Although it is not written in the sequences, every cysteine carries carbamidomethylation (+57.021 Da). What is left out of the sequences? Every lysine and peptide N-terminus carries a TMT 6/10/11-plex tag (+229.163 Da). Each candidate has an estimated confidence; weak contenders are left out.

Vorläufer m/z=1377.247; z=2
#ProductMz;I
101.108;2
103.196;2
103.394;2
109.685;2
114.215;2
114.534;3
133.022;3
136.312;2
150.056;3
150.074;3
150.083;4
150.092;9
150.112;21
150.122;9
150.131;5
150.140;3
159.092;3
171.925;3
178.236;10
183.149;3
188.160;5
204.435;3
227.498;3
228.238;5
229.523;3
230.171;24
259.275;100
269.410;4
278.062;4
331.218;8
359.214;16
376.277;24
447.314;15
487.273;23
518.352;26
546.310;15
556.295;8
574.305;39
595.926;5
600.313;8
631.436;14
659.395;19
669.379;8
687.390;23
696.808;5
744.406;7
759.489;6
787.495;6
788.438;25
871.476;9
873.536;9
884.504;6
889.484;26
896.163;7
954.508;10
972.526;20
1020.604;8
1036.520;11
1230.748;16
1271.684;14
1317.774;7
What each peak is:
| m/z | ion |
|---|---|
| 159.092 | W immonium |
| 230.171 | cleaved tag |
| 331.218 | a1 |
| 359.214 | b1 |
| 376.277 | y1 |
| 447.314 | y2 |
| 487.273 | b2 |
| 518.352 | y3 |
| 546.310 | a3 |
| 556.295 | b3-H2O |
| 574.305 | b3 |
| 600.313 | PLFNQ internal |
| 631.436 | y4 |
| 659.395 | y10^2+ |
| 669.379 | b4-H2O |
| 687.390 | b4 |
| 759.489 | y5 |
| 788.438 | b5 |
| 871.476 | b6-H2O |
| 873.536 | y6 |
| 889.484 | b6 |
| 972.526 | b7-CH4SO |
| 1020.604 | y7 |
| 1036.520 | b7 |
| 1230.748 | y9 |
| 1271.684 | b9-CH4SO |
| 1317.774 | y10 |
Best match: EQSITTM[Oxidation]WLTSPLFNQLAAK
Chance of being right: 0.99
Not ruled out: nothing close
Formula: C119[13C]8H203N27[15N]2O36S
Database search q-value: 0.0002
From protein: Surfactin synthase subunit 2 (srfAB, Q04747)
Location: 694-713
Neutral mass: 2752.479 Da
Residues the ladder does not order: W8-T10, P12-L13

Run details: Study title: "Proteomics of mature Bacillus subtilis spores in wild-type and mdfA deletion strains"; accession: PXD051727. Source organism: Bacillus subtilis PY79. The sample: strain: PY79; material: mature spores; extract: high pH reversed-phase peptide fraction; fraction: 8. Cleaved with trypsin. Spectrometer: Orbitrap Fusion.